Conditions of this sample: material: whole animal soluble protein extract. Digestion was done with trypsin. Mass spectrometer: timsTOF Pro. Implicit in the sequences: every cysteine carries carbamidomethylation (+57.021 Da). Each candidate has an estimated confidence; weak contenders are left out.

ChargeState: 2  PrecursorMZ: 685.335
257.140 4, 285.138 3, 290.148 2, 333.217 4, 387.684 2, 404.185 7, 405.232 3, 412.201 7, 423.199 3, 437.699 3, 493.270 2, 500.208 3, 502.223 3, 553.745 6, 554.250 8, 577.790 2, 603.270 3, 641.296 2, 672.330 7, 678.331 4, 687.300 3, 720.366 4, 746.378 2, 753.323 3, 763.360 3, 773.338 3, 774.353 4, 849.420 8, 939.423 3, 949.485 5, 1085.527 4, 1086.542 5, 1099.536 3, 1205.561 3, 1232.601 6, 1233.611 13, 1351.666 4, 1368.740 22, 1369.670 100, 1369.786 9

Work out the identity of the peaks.
333.217 y(3) +SVK
849.420 y(7)
1085.527 y(9) +HV
1232.601 y(10) +F
285.138 b(2) +HF
773.338 b(6)
437.699 b(7)(2+) +T
404.185 b(3)-H2O
553.745 b(9)-H2O(2+)
1205.561 b(10)-H2O
603.270 b(10)-H2O(2+)
257.140 a(2)
554.250 b(9)-H2O(2+) isotope

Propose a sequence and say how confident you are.
  HFHVHDTYSVK [0.99]

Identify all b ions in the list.
b2, b6 and b7.